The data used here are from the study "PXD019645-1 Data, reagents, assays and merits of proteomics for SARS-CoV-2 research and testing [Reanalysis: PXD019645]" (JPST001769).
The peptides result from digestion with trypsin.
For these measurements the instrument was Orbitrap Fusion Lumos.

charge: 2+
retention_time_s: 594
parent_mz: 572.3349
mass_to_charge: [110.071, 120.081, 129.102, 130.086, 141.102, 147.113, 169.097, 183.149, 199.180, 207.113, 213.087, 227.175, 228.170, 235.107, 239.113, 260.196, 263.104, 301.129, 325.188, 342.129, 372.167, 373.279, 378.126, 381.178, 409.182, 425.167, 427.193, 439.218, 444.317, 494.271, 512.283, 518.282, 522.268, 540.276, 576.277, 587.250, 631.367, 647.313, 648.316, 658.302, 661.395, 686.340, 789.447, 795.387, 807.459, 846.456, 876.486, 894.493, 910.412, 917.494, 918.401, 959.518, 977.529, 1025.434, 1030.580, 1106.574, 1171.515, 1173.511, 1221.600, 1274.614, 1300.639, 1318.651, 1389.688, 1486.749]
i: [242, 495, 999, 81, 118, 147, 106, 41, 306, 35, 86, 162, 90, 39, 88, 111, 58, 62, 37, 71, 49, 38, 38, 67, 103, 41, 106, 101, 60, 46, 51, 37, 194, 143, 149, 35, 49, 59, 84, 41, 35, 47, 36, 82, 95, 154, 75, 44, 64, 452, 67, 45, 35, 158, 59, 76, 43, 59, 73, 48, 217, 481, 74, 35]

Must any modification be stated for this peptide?
No, there is none to report.

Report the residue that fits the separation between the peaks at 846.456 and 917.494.
Taking the difference yields 71.038, in agreement with alanine (A), residue mass 71.037.

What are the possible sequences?
1. LLASQLEEIK, probability 99%

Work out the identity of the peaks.
y1-H2O: 129.102
y8: 917.494
a2: 199.180
b2: 227.175
y7: 846.456
y1: 147.113
y2: 260.196
y1-NH3: 130.086
y9: 1030.580
y5: 631.367
y4: 518.282